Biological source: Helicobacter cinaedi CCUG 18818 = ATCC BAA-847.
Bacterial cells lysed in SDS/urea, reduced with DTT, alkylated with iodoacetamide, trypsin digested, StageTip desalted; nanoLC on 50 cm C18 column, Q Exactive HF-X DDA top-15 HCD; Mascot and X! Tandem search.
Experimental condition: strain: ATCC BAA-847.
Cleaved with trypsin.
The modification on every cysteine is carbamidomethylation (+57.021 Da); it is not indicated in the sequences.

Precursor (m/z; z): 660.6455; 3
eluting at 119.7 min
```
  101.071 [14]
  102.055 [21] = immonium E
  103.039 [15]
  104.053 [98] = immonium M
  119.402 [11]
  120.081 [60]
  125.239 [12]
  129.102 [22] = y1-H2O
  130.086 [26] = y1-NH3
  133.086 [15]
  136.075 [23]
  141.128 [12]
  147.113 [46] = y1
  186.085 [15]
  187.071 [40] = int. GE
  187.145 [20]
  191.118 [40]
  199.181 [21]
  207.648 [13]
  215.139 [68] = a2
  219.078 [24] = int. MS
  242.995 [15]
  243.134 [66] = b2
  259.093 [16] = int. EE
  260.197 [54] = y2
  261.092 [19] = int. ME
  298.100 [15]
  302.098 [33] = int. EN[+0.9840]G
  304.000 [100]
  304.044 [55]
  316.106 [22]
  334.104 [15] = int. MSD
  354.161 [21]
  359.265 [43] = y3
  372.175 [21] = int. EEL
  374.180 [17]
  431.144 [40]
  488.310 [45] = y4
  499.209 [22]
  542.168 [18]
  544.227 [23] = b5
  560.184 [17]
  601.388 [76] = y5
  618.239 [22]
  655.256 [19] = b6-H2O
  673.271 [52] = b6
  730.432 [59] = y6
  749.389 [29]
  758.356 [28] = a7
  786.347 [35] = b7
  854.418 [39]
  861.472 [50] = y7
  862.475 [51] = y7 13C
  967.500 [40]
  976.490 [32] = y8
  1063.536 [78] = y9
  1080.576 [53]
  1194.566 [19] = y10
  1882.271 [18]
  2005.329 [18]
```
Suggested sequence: IEN[+0.9840]GEELMSDMELEVLK
Assignment confidence: good
Molecular formula: C83H138N18O33S2 | Monoisotopic mass: 1978.9115 Da | Precursor mass error: +1.6 ppm | Bonds covered: 13 of 16 | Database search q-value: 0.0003 | From protein: DUF465 domain-containing protein (HCBAA847_2110, A0AAI8QHS5) | Protein's organism: Helicobacter cinaedi | Residues whose order the peaks leave open: I1-E2, N3-E5